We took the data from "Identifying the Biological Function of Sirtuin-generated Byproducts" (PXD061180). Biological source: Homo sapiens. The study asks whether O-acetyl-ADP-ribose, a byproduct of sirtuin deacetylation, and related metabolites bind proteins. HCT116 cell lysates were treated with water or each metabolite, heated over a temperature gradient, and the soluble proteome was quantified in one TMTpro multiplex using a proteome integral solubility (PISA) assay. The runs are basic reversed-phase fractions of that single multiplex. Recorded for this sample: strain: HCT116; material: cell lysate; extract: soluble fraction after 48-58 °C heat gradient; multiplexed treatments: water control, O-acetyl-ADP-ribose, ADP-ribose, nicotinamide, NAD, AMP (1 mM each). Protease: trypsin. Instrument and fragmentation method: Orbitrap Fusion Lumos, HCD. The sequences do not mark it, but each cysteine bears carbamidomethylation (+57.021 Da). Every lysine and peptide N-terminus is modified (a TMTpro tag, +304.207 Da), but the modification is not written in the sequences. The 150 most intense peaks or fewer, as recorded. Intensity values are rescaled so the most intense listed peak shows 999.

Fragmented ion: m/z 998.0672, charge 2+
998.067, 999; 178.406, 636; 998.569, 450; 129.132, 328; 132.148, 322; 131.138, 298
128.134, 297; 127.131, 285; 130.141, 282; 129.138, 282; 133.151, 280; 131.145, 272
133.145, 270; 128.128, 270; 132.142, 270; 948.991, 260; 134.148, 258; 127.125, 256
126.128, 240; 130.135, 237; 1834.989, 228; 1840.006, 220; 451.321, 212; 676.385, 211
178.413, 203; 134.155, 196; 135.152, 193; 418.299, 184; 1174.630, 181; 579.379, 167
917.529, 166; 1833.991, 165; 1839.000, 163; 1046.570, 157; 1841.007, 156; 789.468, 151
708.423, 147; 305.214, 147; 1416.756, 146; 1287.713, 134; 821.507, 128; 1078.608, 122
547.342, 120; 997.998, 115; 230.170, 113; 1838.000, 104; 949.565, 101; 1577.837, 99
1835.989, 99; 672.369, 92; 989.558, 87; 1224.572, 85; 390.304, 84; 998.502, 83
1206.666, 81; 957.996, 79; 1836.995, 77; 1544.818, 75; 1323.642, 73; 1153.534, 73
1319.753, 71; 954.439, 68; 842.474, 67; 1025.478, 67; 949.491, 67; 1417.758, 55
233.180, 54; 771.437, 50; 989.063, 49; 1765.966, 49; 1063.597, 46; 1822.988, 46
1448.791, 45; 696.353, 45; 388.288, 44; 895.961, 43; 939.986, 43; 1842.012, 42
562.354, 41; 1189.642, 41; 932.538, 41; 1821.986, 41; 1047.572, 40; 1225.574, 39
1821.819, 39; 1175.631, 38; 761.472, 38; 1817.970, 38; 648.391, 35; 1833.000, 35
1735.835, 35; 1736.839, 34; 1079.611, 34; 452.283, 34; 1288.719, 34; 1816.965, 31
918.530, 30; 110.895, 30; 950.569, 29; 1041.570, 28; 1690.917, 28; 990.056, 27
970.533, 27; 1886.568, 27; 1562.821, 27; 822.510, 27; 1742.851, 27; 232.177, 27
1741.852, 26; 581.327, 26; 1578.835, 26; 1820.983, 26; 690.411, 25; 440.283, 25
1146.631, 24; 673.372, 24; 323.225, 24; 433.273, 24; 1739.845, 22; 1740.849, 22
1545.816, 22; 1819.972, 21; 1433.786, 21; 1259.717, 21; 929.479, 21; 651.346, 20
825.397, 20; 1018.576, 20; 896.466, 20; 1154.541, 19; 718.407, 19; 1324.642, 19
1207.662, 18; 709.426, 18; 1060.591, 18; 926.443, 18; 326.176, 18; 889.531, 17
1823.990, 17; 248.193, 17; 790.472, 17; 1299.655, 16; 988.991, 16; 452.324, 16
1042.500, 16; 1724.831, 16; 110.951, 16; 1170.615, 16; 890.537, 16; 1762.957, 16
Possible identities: {"IEELQEQLEQK": "99%"}
Mods: only the fixed ones
Monoisotopic mass: 1994.1181 Da
Precursor mass error: +0.9 ppm
Backbone bonds with an ion: 10 of 10
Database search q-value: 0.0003
Source protein: Protein Hook homolog 1 (HOOK1, Q9UJC3)
Taxon: Homo sapiens
Residues the ladder does not order: none
Explained peaks: 126.128 (reporter), 127.125 (reporter), 127.131 (reporter), 128.128 (reporter), 128.134 (reporter), 129.132 (reporter), 129.138 (reporter), 130.135 (reporter), 130.141 (reporter), 131.138 (reporter), 131.145 (reporter), 132.142 (reporter), 132.148 (reporter), 133.145 (reporter), 133.151 (reporter), 134.148 (reporter), 134.155 (reporter), 135.152 (reporter), 305.214 (tag ion), 390.304 (a1), 418.299 (b1), 451.321 (y1), 452.324 (y1 isotope), 547.342 (b2), 562.354 (y2-NH3), 579.379 (y2), 648.391 (a3), 676.385 (b3), 690.411 (y3-H2O), 708.423 (y3), 709.426 (y3 isotope), 761.472 (a4), 789.468 (b4), 790.472 (b4 isotope), 821.507 (y4), 822.510 (y4 isotope), 889.531 (a5), 890.537 (a5 isotope), 917.529 (b5), 918.530 (b5 isotope), 932.538 (y5-NH3), 949.565 (y5), 950.569 (y5 isotope), 989.063 (precursor-H2O++), 989.558 (precursor-NH3++), 990.056 (precursor-NH3++ isotope), 998.067 (precursor++), 998.569 (precursor++ isotope), 1018.576 (a6), 1046.570 (b6), 1047.572 (b6 isotope), 1060.591 (y6-H2O), 1078.608 (y6), 1079.611 (y6 isotope), 1146.631 (a7), 1174.630 (b7), 1175.631 (b7 isotope), 1189.642 (y7-NH3), 1206.666 (y7), 1207.662 (y7 isotope), 1259.717 (a8), 1287.713 (b8), 1288.719 (b8 isotope), 1319.753 (y8), 1416.756 (b9), 1417.758 (b9 isotope), 1448.791 (y9), 1544.818 (b10), 1545.816 (b10 isotope), 1577.837 (y10), 1578.835 (y10 isotope)